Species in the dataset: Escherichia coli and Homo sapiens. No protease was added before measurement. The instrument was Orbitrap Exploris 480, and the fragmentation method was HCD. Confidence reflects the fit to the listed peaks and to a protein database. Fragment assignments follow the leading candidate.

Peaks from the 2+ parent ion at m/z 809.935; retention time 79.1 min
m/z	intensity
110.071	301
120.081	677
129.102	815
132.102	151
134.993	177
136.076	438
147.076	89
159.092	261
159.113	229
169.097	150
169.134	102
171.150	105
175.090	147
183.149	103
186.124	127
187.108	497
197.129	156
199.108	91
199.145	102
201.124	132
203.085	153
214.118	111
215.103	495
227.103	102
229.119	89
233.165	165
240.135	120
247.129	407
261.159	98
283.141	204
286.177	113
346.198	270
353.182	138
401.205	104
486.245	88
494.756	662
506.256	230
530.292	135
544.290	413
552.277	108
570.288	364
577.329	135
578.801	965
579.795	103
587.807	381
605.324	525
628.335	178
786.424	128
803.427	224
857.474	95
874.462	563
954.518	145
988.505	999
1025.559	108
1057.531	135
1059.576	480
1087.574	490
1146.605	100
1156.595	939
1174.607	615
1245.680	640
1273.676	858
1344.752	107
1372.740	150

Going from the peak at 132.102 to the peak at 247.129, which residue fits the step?
With a residue mass of 115.027, aspartate (D) matches the gap of 115.027.

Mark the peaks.
Imm-F = 120.081; y1 = 132.102; int(VS-CO) = 159.113; int(VS-H2O) = 169.097; int(VP-CO) = 169.134; int(VV-CO) = 171.150; a2 = 175.090; int(NV-CO) = 186.124; int(VS) = 187.108; int(VP) = 197.129; int(PT) = 199.108; int(VV) = 199.145; b2 = 203.085; int(NV) = 214.118; int(VD) = 215.103; y2-H2O = 229.119; y2 = 247.129; int(VSV) = 286.177; y3 = 346.198; int(SVVD) = 401.205; b9-NH3^2 = 486.245; b9^2 = 494.756; b4 = 506.256; b10^2 = 544.290; int(PTANVS) = 570.288; a5 = 577.329; b11-H2O^2 = 578.801; b11^2 = 587.807; b5 = 605.324; b12-H2O^2 = 628.335; b7 = 803.427; b8 = 874.462; b9 = 988.505; a10 = 1059.576; b10 = 1087.574; a11 = 1146.605; b11-H2O = 1156.595; b11 = 1174.607; a12 = 1245.680; b12 = 1273.676; a13 = 1344.752; b13 = 1372.740

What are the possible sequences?
1) MAFRVPTANVSVVDL: 99%